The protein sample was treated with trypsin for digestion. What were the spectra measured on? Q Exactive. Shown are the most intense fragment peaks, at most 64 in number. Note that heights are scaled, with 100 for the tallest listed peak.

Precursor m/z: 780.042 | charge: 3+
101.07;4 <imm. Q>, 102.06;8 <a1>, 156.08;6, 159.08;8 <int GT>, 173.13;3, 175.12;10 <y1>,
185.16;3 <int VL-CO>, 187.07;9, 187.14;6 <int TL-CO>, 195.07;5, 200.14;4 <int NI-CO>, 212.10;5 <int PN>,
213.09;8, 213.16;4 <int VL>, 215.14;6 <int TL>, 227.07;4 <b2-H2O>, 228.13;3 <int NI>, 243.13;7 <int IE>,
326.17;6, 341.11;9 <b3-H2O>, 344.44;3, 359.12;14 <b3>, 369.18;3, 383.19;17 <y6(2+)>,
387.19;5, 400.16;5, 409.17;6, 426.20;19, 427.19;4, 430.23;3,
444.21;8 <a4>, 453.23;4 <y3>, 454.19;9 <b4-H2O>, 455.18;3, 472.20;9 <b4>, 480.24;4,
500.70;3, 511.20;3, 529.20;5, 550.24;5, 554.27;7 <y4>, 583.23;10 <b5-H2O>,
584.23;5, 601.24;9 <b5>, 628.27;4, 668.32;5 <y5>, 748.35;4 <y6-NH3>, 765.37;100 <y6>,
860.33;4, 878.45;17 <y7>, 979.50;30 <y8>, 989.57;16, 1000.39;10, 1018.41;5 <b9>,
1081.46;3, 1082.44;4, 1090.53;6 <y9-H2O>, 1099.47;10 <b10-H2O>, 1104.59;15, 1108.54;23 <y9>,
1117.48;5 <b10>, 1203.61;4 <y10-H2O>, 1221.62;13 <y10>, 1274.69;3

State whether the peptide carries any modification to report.
No modification to report.

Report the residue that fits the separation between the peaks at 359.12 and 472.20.
The peaks are 113.08 apart, matching leucine or isoleucine (L/I) with residue mass 113.08.

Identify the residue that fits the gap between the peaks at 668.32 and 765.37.
The gap comes to 97.05. The residue that fits is proline (P), residue mass 97.05.

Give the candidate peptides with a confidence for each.
EDNIEMQGTVLETLPNTMFR 99%

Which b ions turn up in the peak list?
b3, b4, b5, b9 and b10.

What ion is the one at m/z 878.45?
Identity of m/z 878.45: y7 - the last 7 residues (LPNTMFR), charge 1+.

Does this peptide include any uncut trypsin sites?
The peptide contains none.